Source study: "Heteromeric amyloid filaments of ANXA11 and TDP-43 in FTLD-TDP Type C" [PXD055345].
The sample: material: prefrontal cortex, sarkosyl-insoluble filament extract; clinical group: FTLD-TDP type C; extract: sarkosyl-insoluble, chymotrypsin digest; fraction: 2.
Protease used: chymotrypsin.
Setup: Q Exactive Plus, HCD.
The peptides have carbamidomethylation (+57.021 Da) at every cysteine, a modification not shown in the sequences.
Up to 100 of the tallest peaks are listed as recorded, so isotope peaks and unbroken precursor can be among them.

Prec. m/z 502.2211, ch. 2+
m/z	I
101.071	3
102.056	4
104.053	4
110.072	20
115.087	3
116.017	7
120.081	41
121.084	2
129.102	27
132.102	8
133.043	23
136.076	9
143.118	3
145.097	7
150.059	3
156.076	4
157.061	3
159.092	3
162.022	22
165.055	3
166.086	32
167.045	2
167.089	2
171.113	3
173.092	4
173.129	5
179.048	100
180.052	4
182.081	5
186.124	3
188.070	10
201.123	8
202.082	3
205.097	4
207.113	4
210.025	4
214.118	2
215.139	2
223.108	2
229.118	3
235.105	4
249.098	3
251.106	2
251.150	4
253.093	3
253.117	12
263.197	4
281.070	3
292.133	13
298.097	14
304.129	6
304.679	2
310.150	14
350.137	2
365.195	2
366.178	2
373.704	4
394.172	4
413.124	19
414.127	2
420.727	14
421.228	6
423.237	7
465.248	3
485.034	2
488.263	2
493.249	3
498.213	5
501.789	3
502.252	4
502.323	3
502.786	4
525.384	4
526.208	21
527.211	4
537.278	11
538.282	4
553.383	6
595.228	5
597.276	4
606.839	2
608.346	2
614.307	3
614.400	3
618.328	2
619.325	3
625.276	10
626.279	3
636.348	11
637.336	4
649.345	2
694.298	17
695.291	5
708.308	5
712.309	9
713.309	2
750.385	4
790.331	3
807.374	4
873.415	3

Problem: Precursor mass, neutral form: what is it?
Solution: 1002.428 Da, calculated as (m/z − 1.00728) × 2.

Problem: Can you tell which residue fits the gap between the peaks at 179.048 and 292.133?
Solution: The distance between the peaks is 113.085, which fits the residue mass of leucine or isoleucine (L/I), 113.084.

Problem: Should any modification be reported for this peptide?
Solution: No modification to report.

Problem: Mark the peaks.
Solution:
imm. H 110.072
a(1) 133.043
y(1) 179.048
y(1) iso1 180.052
y(2) 292.133
b(2) 298.097
HDL internal 366.178
b(3) 413.124
b(3) iso1 414.127
HDLV internal 465.248
a(4) 498.213
b(4) 526.208
b(4) iso1 527.211
b(5) 625.276
b(5) iso1 626.279
b(6)-H2O 694.298
b(6) 712.309
b(6) iso1 713.309

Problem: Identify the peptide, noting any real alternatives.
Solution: CHDLVSLC [99%]

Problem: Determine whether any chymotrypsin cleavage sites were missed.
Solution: 2 (after L4 and L7).